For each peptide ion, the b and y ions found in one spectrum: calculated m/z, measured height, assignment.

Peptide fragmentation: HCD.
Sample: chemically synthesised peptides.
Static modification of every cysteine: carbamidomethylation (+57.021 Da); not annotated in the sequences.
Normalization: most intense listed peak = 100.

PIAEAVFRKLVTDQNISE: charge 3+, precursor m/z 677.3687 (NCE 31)
148.0604   54 (y1+)
211.1441   38 (b2+)
235.0925   100 (y2+)
282.1812   15 (b3+)
348.1765   4 (y3+)
411.2238   14 (b4+)
482.2609   13 (b5+)
506.8005   3 (b9++)
563.3426   4 (b10++)
581.3293   10 (b6+)
612.8768   7 (b11++)
651.8542   4 (y11++)
663.4006   4 (b12++)
720.9141   17 (b13++)
728.3978   8 (b7+)
774.9227   1 (y13++)
784.9434   15 (b14++)
810.4412   1 (y14++)
841.9648   69 (b15++)
874.9625   3 (y15++)
884.4988   15 (b8+)
898.5069   11 (b16++)
910.4811   20 (y16++)
942.0229   3 (b17++)
967.0231   4 (y17++)
1125.6779   3 (b10+)
1224.7463   3 (b11+)
1302.7012   3 (y11+)

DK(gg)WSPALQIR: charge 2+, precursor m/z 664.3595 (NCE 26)
175.1190   7 (y1+)
288.2030   5 (y2+)
358.1721   38 (b2+)
416.2616   10 (y3+)
529.3456   4 (y4+)
544.2514   46 (b3+)
600.3828   4 (y5+)
606.8460   15 (y9++)
631.2834   26 (b4+)
697.4355   69 (y6+)
728.3362   1 (b5+)
784.4676   79 (y7+)
799.3734   2 (b6+)
912.4574   6 (b7+)
970.5469   100 (y8+)
1040.5160   4 (b8+)
1153.6000   4 (b9+)

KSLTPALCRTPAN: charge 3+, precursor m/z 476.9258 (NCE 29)
133.0608   98 (y1+)
204.0979   5 (y2+)
216.1343   4 (b2+)
264.1630   8 (b5++)
299.6816   4 (b6++)
301.1506   17 (y3+)
329.2183   4 (b3+)
356.2236   2 (b7++)
359.6687   2 (y6++)
402.1983   5 (y4+)
416.2107   9 (y7++)
430.2660   54 (b4+)
500.2556   7 (y9++)
514.2895   13 (b9++)
527.3188   2 (b5+)
558.2994   18 (y5+)
564.8134   45 (b10++)
598.3559   100 (b6+)
613.3397   6 (b11++)
648.8583   97 (b12++)
711.4399   12 (b7+)
718.3301   72 (y6+)
831.4141   26 (y7+)
902.4512   3 (y8+)
1027.5717   1 (b9+)

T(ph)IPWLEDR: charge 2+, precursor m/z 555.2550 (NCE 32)
175.1190   9 (y1+)
290.1459   6 (y2+)
295.1053   2 (b2+)
408.2060   100 (y6++)
419.1885   6 (y3+)
464.7480   1 (y7++)
532.2725   24 (y4+)
718.3519   30 (y5+)
815.4046   82 (y6+)
928.4887   3 (y7+)

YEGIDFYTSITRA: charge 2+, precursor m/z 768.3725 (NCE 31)
246.1561   5 (y2+)
293.1132   75 (b2+)
347.2037   12 (y3+)
350.1347   87 (b3+)
460.2878   9 (y4+)
463.2187   5 (b4+)
547.3198   23 (y5+)
578.2457   9 (b5+)
648.3675   53 (y6+)
725.3141   2 (b6+)
811.4308   58 (y7+)
958.4993   49 (y8+)
1073.5262   100 (y9+)
1186.6102   10 (y10+)
1243.6317   63 (y11+)
1372.6743   6 (y12+)

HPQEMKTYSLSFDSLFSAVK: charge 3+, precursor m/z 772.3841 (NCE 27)
147.1128   21 (y1+)
235.1190   43 (b2+)
246.1812   13 (y2+)
317.2183   5 (y3+)
404.2504   15 (y4+)
426.7053   5 (b7++)
492.2201   6 (b4+)
508.2369   15 (b8++)
551.3188   17 (y5+)
551.7529   8 (b9++)
608.2950   22 (b10++)
623.2606   16 (b5+)
651.8110   12 (b11++)
664.4028   9 (y6+)
725.3452   10 (b12++)
732.3745   6 (y13++)
751.4349   30 (y7+)
782.8586   18 (b13++)
826.3747   9 (b14++)
846.9458   5 (y15++)
866.4618   49 (y8+)
882.9167   14 (b15++)
912.4661   6 (y16++)
976.9873   6 (y17++)
1013.5302   55 (y9+)
1041.0166   24 (y18++)
1085.0197   11 (b19++)
1089.5430   35 (y19++)
1100.5623   100 (y10+)
1213.6464   22 (y11+)
1300.6783   24 (y12+)
1564.7101   7 (b13+)

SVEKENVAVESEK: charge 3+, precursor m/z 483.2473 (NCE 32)
147.1128   18 (y1+)
187.1077   35 (b2+)
276.1554   10 (y2+)
296.1529   3 (y5++)
316.1503   7 (b3+)
344.1690   6 (b6++)
363.1874   51 (y3+)
393.7032   3 (b7++)
444.2453   3 (b4+)
492.2300   54 (y4+)
566.7958   16 (y10++)
573.2878   16 (b5+)
591.2985   93 (y5+)
631.3171   20 (y11++)
662.3356   100 (y6+)
680.8514   4 (y12++)
687.3308   62 (b6+)
761.4039   11 (y7+)
786.3992   25 (b7+)
857.4363   7 (b8+)
875.4469   15 (y8+)
1004.4895   22 (y9+)

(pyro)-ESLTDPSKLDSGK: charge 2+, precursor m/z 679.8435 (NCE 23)
147.1128   10 (y1+)
199.0713   1 (b2+)
204.1343   12 (y2+)
291.1663   82 (y3+)
312.1554   20 (b3+)
406.1932   14 (y4+)
413.2031   29 (b4+)
416.2322   100 (y8++)
473.7456   19 (y9++)
519.2773   12 (y5+)
524.2695   29 (y10++)
528.2300   16 (b5+)
580.8115   11 (y11++)
624.3275   1 (y12++)
625.2828   1 (b6+)
647.3723   5 (y6+)
712.3148   2 (b7+)
734.4043   6 (y7+)
831.4570   97 (y8+)
946.4840   17 (y9+)
953.4938   4 (b9+)
1047.5317   5 (y10+)
1068.5208   34 (b10+)
1212.5742   2 (b12+)

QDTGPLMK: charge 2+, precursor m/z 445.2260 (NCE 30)
147.1128   96 (y1+)
244.0928   13 (b2+)
244.6487   16 (y4++)
273.1594   6 (y5++)
278.1533   100 (y2+)
323.6833   12 (y6++)
345.1405   2 (b3+)
381.1967   2 (y7++)
391.2374   15 (y3+)
488.2901   81 (y4+)
545.3116   94 (y5+)
646.3593   66 (y6+)
743.3392   2 (b7+)
761.3862   25 (y7+)